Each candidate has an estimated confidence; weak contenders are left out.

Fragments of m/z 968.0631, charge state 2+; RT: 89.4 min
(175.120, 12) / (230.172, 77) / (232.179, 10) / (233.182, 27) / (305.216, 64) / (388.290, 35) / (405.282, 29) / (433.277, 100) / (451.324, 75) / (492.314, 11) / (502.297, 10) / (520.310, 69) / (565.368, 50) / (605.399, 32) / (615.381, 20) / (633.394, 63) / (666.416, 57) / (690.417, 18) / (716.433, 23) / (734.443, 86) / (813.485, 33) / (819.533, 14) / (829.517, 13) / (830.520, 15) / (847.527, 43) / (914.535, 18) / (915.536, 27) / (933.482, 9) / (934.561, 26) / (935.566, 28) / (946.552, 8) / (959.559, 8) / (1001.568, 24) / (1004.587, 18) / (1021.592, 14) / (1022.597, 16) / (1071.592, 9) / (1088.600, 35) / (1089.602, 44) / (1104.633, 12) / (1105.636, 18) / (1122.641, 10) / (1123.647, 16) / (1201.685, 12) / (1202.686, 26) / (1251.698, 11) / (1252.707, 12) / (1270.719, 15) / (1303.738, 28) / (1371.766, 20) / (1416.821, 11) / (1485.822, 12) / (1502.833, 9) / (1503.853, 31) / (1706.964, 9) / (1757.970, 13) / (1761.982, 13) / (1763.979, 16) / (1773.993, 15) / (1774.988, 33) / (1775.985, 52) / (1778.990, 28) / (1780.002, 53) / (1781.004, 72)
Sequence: (+304.21)-QSLTLSSTFTNK(+304.21) (firm)
Mass error: +7.6 ppm
Intensity explained: 59%
Cleavages seen: 11 of 11
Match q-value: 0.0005
Protein match: High affinity choline transporter 1 (Slc5a7, Q8BGY9)
Residues: 549-560
Protein's organism: Mus musculus
Residues the ladder does not order: none
Peak labels:
(175.120, 12) unassigned / (230.172, 77) unassigned / (232.179, 10) unassigned / (233.182, 27) unassigned / (305.216, 64) cleaved tag / (388.290, 35) unassigned / (405.282, 29) a1 / (433.277, 100) b1 / (451.324, 75) y1 / (492.314, 11) a2 / (502.297, 10) b2-H2O / (520.310, 69) b2 / (565.368, 50) y2 / (605.399, 32) a3 / (615.381, 20) b3-H2O / (633.394, 63) b3 / (666.416, 57) y3 / (690.417, 18) unassigned / (716.433, 23) b4-H2O / (734.443, 86) b4 / (813.485, 33) y4 / (819.533, 14) a5 / (829.517, 13) b5-H2O / (830.520, 15) unassigned / (847.527, 43) b5 / (914.535, 18) y5 / (915.536, 27) unassigned / (933.482, 9) unassigned / (934.561, 26) b6 / (935.566, 28) b6 iso1 / (946.552, 8) unassigned / (959.559, 8) p-NH3++ / (1001.568, 24) y6 / (1004.587, 18) unassigned / (1021.592, 14) b7 / (1022.597, 16) b7 iso1 / (1071.592, 9) unassigned / (1088.600, 35) y7 / (1089.602, 44) y7 iso1 / (1104.633, 12) b8-H2O / (1105.636, 18) unassigned / (1122.641, 10) b8 / (1123.647, 16) unassigned / (1201.685, 12) y8 / (1202.686, 26) unassigned / (1251.698, 11) b9-H2O / (1252.707, 12) b9-H2O iso1 / (1270.719, 15) unassigned / (1303.738, 28) unassigned / (1371.766, 20) unassigned / (1416.821, 11) unassigned / (1485.822, 12) y11-NH3 / (1502.833, 9) unassigned / (1503.853, 31) unassigned / (1706.964, 9) unassigned / (1757.970, 13) unassigned / (1761.982, 13) unassigned / (1763.979, 16) unassigned / (1773.993, 15) unassigned / (1774.988, 33) unassigned / (1775.985, 52) unassigned / (1778.990, 28) unassigned / (1780.002, 53) unassigned / (1781.004, 72) unassigned

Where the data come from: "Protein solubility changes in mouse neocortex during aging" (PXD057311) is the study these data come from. Sample source (organism): Mus musculus. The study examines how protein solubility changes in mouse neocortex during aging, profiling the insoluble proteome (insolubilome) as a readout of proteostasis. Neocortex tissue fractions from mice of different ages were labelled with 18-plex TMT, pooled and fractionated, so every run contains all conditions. Sample conditions: run type: fraction series; material: neocortex; fraction: basic pH fraction 20. Digestion protease: trypsin. For these measurements the instrument was Orbitrap Exploris 480 and fragmentation was done by HCD.